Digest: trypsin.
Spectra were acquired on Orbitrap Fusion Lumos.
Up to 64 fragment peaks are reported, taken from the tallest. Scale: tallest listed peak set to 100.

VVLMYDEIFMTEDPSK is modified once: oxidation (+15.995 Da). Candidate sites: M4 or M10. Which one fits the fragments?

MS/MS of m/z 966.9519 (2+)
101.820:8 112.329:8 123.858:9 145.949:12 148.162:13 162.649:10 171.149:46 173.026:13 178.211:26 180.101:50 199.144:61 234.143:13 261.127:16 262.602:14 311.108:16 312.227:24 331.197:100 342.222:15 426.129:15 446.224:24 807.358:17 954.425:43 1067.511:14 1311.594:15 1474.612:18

The modification lies on M4, hence VVLM[+15.9949]YDEIFMTEDPSK. It is M4, and not M10, that fits y7 at 807.358, y8 at 954.425 and y11 at 1311.594.

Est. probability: 99%
Peaks accounted for: 331.20 -> y3 | 199.14 -> b2 | 171.15 -> a2 | 954.43 -> y8 | 446.22 -> y4 | 312.23 -> b3 | 807.36 -> y7 | 261.13 -> internal LM[+15.9949] | 311.11 -> internal M[+15.9949]Y | 1311.59 -> y11 | 1067.51 -> y9 | 234.14 -> y2